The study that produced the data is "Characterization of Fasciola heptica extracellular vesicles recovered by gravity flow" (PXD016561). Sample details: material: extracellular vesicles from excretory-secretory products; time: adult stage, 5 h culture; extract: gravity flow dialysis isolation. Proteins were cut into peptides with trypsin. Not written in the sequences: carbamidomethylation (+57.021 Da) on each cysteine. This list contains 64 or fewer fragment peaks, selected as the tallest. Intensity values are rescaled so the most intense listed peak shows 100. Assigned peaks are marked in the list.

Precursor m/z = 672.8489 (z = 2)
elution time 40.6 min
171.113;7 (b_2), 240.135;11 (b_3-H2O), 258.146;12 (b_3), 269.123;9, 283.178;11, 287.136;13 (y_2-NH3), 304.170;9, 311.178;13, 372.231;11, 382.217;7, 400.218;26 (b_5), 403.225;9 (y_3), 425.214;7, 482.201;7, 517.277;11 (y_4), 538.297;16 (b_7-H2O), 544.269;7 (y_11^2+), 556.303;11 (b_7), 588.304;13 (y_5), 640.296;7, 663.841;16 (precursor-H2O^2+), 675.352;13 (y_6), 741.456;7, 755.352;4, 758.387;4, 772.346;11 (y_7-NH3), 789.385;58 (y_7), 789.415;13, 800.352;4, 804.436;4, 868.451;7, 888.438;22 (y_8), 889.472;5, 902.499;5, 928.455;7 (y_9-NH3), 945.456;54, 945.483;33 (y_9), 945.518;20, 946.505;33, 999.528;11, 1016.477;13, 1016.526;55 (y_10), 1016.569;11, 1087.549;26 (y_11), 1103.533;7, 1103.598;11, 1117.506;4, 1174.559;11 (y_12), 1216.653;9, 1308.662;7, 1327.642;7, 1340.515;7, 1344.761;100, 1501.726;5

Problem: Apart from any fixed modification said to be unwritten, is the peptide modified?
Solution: Nope.

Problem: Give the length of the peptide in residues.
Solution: 14 amino acid residues.

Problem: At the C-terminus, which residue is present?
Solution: Arginine [R].

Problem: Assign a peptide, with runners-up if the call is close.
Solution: GLSAAGVNSANVER [0.99]